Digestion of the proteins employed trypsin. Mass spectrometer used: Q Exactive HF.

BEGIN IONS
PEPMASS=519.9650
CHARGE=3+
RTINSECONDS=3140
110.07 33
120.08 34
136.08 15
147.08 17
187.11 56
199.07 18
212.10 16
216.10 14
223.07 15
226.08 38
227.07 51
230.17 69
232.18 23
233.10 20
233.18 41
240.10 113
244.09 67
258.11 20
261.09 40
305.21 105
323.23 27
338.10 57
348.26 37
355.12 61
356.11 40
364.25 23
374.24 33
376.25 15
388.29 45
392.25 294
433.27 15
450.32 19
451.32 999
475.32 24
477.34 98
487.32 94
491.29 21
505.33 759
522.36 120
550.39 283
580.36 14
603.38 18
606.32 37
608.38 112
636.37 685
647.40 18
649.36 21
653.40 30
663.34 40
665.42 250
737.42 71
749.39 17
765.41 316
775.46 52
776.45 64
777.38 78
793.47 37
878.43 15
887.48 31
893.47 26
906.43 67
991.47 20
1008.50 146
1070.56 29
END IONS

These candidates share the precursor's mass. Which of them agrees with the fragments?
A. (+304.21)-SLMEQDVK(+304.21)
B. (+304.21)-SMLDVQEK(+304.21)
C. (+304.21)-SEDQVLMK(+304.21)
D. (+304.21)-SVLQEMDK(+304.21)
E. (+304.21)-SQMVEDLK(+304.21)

A = (+304.21)-SLMEQDVK(+304.21). Compare the matched b and y ions: 10 for A, 4 for B, 2 for C, 2 for D and 2 for E.

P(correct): 0.99
Peaks accounted for: [(451.32, "y1"), (505.33, "b2"), (636.37, "b3"), (765.41, "b4"), (392.25, "b1"), (550.39, "y2"), (665.42, "y3"), (1008.50, "b6"), (240.10, "int(EQ-H2O)"), (608.38, "a3"), (305.21, "tag ion"), (477.34, "a2"), (487.32, "b2-H2O"), (737.42, "a4"), (244.09, "int(QD)"), (776.45, "y4-NH3"), (775.46, "y4-H2O"), (261.09, "int(ME)"), (793.47, "y4"), (893.47, "b5"), (364.25, "a1"), (991.47, "b6-NH3"), (258.11, "int(EQ)"), (233.10, "int(ME-CO)"), (647.40, "y3-H2O"), (216.10, "int(QD-CO)")]